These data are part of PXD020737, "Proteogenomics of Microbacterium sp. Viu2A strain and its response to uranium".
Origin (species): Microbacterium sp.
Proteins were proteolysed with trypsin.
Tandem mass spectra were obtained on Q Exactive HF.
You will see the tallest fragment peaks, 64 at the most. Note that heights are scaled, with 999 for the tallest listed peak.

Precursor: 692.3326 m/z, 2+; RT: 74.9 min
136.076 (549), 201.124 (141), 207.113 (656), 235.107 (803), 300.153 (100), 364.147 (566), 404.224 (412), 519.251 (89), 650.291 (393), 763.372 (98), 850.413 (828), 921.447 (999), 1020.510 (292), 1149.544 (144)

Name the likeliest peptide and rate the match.
1. YAEVASIMDAASR: high

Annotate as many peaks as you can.
imm(Y) = 136.076, int(SI) = 201.124, a2 = 207.113, b2 = 235.107, int(AEV) = 300.153, b3 = 364.147, y4 = 404.224, y5 = 519.251, y6 = 650.291, y7 = 763.372, y8 = 850.413, y9 = 921.447, y10 = 1020.510, y11 = 1149.544